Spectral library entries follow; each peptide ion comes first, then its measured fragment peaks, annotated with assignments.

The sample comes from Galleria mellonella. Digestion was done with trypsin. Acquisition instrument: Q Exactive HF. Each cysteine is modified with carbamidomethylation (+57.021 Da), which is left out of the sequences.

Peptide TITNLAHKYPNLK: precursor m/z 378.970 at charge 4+
200.140 [18]
209.105 [19]
211.145 [10]
212.104 [18]
213.161 [15]
215.140 [14] [b2]
216.098 [30]
217.134 [9]
246.128 [18]
246.182 [43]
250.118 [12]
260.197 [20] [y2]
262.141 [13]
266.159 [15]
267.638 [28]
268.139 [76]
272.173 [17]
299.140 [10]
317.220 [16]
325.189 [14] [int PNL]
331.103 [10]
343.203 [11]
345.251 [32]
357.251 [35]
361.148 [14]
362.173 [14]
374.241 [9] [y3]
375.225 [10]
385.257 [35]
387.163 [44]
431.262 [23]
437.214 [30]
438.219 [35]
444.284 [16]
450.259 [30] [y7^2+]
455.140 [9]
471.293 [56] [y4]
480.282 [16]
484.327 [17]
485.777 [26] [y8^2+]
498.343 [14]
500.254 [23]
514.172 [10]
514.240 [9]
523.247 [9]
524.154 [9]
534.268 [40]
535.271 [100]
538.289 [12]
542.319 [14] [y9^2+]
543.353 [50]
547.308 [12]
590.830 [13] [y10-NH3^2+]
594.326 [15]
599.340 [10] [y10^2+]
599.845 [16]
634.355 [38] [y5]
645.314 [10]
650.366 [13]
656.435 [15]
691.170 [12]
762.454 [31] [y6]
899.512 [14] [y7]
970.546 [14] [y8]
ID confidence: secure, 99%

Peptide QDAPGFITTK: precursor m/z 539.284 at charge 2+
201.124 [22]
203.067 [41]
216.099 [13] [a2]
217.082 [11]
226.083 [36] [b2-H2O]
226.119 [15] [int APG]
227.067 [30] [b2-NH3]
229.119 [14]
244.094 [39] [b2]
248.161 [35] [y2]
249.160 [68]
251.102 [18]
252.099 [13]
256.130 [10]
257.640 [12]
260.197 [30]
274.187 [10]
277.155 [25]
288.120 [23]
297.120 [31] [b3-H2O]
298.102 [23] [b3-NH3]
302.153 [38] [int PGF]
315.131 [21] [b3]
328.114 [11]
349.209 [56] [y3]
359.265 [12]
382.222 [82] [y7^2+]
387.188 [15]
387.241 [20]
399.154 [10]
415.235 [10] [int PGFI]
417.162 [13]
430.307 [10]
433.174 [11]
451.194 [11] [b5-H2O]
452.180 [12] [b5-NH3]
461.270 [20]
462.292 [23] [y4]
497.249 [14]
498.272 [10]
514.274 [84]
516.228 [14]
530.279 [36] [parent-H2O^2+]
570.272 [12]
576.302 [28]
598.260 [35] [b6-H2O]
609.360 [15] [y5]
615.324 [32]
646.378 [62]
666.382 [51] [y6]
690.343 [68]
711.348 [15] [b7-H2O]
757.411 [14]
763.438 [100] [y7]
775.422 [64]
778.387 [28]
794.401 [11]
803.426 [62]
834.471 [33] [y8]
874.496 [24]
879.434 [18]
889.416 [12]
949.493 [12] [y9]
966.489 [26]
ID confidence: secure, 99%